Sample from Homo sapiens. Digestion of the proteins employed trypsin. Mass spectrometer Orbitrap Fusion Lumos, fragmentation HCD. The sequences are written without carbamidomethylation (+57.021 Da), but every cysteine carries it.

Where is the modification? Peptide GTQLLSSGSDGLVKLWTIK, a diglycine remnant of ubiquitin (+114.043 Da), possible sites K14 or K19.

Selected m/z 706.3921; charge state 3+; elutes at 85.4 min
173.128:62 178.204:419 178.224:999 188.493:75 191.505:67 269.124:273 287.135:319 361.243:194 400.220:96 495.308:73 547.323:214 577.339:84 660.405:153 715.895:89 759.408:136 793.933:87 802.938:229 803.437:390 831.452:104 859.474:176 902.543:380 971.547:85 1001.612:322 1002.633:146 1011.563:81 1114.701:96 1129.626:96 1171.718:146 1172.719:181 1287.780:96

Take y3 at 361.243, y4 at 547.323 and y5 at 660.405: this evidence fits K14 and not K19. The modification is located at K14, i.e. GTQLLSSGSDGLVK(gg)LWTIK.

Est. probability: 99%
Annotation: 361.243: y3; 547.323: y4; 660.405: y5; 902.543: y6; 1001.612: y7; 1114.701: y8; 1171.718: y9; 715.895: y12(2+); 759.408: y13(2+); 802.938: y14(2+); 859.474: y15(2+); 287.135: b3; 400.220: b4; 793.933: y14-H2O(2+); 269.124: b3-H2O; 803.437: y14(2+) 13C; 1172.719: y9 13C